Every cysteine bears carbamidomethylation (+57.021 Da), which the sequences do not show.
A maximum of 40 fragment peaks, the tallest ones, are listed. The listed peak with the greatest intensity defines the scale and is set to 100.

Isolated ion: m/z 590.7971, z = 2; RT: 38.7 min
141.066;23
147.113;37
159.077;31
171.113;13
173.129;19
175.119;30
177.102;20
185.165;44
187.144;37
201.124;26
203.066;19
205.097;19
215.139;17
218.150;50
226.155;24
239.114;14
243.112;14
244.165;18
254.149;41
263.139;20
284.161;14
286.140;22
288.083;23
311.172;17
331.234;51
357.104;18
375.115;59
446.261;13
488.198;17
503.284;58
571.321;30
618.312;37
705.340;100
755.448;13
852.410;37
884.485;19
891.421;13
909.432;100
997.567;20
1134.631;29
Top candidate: GTLGFSDGDLAK 0.99
Modified residues: none
Elemental formula: C51H81N13O19
Theoretical neutral mass: 1179.5772 Da
Intensity explained: 73%
Backbone bonds with an ion: 10 of 11
Source protein: Tyrosine-protein phosphatase (MMYC01_203238, A0A175W6V6)
Protein positions: 263-274
Residues whose order the peaks leave open: G1-T2
Annotation: 141.066 = b2-H2O; 147.113 = y1; 159.077 = b2; 171.113 = internal LG; 177.102 = internal GF-CO; 187.144 = internal TL-CO; 201.124 = y2-NH3; 203.066 = internal SD; 205.097 = internal GF; 215.139 = internal TL; 218.150 = y2; 244.165 = a3; 254.149 = b3-H2O; 286.140 = internal GDL; 288.083 = internal DGD; 311.172 = b4-H2O; 331.234 = y3; 375.115 = internal SDGD; 446.261 = y4; 503.284 = y5; 618.312 = y6; 705.340 = y7; 852.410 = y8; 891.421 = y9-H2O; 909.432 = y9

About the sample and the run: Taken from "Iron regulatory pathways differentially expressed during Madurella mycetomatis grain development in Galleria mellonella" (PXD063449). The sample was taken from Madurella mycetomatis. Conditions of this sample: strain: MM55; material: mycelia; treatment: iron limitation; time: 7 days; medium: iron-deplete yeast nitrogen base with glucose and glutamine, pH 6.5; extract: SDS lysate, FASP tryptic digest. enzyme=trypsin. Mass spectrometer: Q Exactive. Fragmentation method: HCD.